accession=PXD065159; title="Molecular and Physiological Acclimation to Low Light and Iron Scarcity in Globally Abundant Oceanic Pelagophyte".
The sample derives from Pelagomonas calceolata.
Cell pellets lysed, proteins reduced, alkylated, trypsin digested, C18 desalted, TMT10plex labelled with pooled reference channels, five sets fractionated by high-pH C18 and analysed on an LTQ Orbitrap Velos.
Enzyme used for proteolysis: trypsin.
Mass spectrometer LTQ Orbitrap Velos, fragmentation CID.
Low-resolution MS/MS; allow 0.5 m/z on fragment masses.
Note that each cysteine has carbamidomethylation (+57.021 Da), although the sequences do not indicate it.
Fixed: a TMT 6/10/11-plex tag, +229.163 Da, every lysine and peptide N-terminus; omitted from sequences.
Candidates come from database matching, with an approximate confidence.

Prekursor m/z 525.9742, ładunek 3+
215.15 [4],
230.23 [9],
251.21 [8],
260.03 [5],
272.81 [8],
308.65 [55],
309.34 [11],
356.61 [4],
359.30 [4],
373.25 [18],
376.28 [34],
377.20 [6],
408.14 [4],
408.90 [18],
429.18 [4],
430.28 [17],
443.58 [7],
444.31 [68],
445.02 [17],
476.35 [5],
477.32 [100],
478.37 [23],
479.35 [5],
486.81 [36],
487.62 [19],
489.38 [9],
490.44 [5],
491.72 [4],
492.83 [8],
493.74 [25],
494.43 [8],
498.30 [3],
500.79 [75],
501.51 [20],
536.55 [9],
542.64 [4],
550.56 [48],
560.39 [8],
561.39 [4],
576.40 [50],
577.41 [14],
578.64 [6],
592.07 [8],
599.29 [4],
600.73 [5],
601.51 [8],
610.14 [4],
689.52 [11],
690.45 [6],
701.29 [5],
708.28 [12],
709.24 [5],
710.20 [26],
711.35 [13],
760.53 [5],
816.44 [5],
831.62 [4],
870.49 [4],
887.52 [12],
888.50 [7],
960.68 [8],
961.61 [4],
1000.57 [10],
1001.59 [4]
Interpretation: RDDEAALVTK - 0.99
Chemical formula: C62[13C]8H120N16[15N]2O22; Monoisotopic mass: 1574.9034 Da; Share of listed intensity explained: 64%; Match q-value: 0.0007; Species: Pelagomonas calceolata; Neutral mass: 1574.901 Da; Order not shown by the fragments: R1-D2
Ion assignments:
215.15 [4] unassigned,
230.23 [9] unassigned,
251.21 [8] b2++,
260.03 [5] unassigned,
272.81 [8] unassigned,
308.65 [55] b3++,
309.34 [11] unassigned,
356.61 [4] unassigned,
359.30 [4] y1-NH3+,
373.25 [18] b4++,
376.28 [34] y1+,
377.20 [6] y1+ isotope,
408.14 [4] unassigned,
408.90 [18] b5++,
429.18 [4] unassigned,
430.28 [17] unassigned,
443.58 [7] unassigned,
444.31 [68] b6++,
445.02 [17] unassigned,
476.35 [5] unassigned,
477.32 [100] y2+,
478.37 [23] y2+ isotope,
479.35 [5] unassigned,
486.81 [36] unassigned,
487.62 [19] unassigned,
489.38 [9] unassigned,
490.44 [5] unassigned,
491.72 [4] unassigned,
492.83 [8] unassigned,
493.74 [25] unassigned,
494.43 [8] unassigned,
498.30 [3] unassigned,
500.79 [75] b7++,
501.51 [20] unassigned,
536.55 [9] unassigned,
542.64 [4] unassigned,
550.56 [48] b8++,
560.39 [8] unassigned,
561.39 [4] unassigned,
576.40 [50] y3+,
577.41 [14] y3+ isotope,
578.64 [6] unassigned,
592.07 [8] b9-H2O++,
599.29 [4] unassigned,
600.73 [5] unassigned,
601.51 [8] unassigned,
610.14 [4] unassigned,
689.52 [11] y4+,
690.45 [6] y4+ isotope,
701.29 [5] unassigned,
708.28 [12] unassigned,
709.24 [5] unassigned,
710.20 [26] unassigned,
711.35 [13] unassigned,
760.53 [5] y5+,
816.44 [5] b5+,
831.62 [4] y6+,
870.49 [4] b6-NH3+,
887.52 [12] b6+,
888.50 [7] b6+ isotope,
960.68 [8] y7+,
961.61 [4] y7+ isotope,
1000.57 [10] b7+,
1001.59 [4] b7+ isotope